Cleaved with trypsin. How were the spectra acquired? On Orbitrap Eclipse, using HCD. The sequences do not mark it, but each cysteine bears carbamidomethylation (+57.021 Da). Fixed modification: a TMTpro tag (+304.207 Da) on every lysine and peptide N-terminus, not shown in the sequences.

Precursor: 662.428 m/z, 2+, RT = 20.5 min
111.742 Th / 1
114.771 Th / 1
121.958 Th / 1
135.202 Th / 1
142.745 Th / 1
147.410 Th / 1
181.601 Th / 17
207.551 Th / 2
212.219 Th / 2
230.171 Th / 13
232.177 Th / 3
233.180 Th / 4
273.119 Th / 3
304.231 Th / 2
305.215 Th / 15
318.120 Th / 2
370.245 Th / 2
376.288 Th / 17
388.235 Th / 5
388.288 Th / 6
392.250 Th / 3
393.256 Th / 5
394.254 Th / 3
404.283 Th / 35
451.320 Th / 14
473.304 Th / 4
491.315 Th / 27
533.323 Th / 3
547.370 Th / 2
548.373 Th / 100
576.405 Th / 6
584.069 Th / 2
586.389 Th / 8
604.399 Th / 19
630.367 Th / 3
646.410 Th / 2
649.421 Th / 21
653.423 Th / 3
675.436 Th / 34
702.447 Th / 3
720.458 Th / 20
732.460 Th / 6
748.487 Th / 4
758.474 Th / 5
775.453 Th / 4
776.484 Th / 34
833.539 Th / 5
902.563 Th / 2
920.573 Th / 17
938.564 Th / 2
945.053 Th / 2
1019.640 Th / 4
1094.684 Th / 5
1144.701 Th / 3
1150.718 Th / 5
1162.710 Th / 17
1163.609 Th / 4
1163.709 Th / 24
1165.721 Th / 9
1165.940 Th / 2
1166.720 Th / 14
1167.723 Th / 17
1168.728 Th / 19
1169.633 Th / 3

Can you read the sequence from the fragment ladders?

Precursor (2+) at m/z 662.428: neutral mass 1322.841 Da.

Stepping through the y ions from the C-terminus, beginning from water plus a proton (19.018):
y1 451.320: +432.302 = K(+304.21)
y2 548.373: +97.053 = P
y3 649.421: +101.048 = T
y4 720.458: +71.037 = A
y5 833.539: +113.081 = L/I
y6 920.573: +87.034 = S
How far from the last y ion to MH+? 403.28 = V with the terminal +304.21

Beginning at a proton (1.007), read the b ions from the N-terminus:
b1 404.283: +403.276 = V with the terminal +304.21
b2 491.315: +87.032 = S
b3 604.399: +113.084 = L/I
b4 675.436: +71.037 = A
b5 776.484: +101.048 = T
(MH+ - H2O) less the final b ion: 529.35 = a gap consistent with K(+304.21) + P

The peptide assignment is VSIATPK, for which the calculated mass is 1322.842 Da. The masses do not tell L from I, so that choice is not read from the ladders.

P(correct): 99%
Assigned peaks: whole tag at 305.215; a1 at 376.288; b1 at 404.283; y1 at 451.320; b2-H2O at 473.304; b2 at 491.315; y2 at 548.373; a3 at 576.405; b3-H2O at 586.389; b3 at 604.399; y3 at 649.421; prec-H2O^2+ at 653.423; b4 at 675.436; y4-H2O at 702.447; y4 at 720.458; a5 at 748.487; b5-H2O at 758.474; b5 at 776.484; y5 at 833.539; y6-H2O at 902.563; y6 at 920.573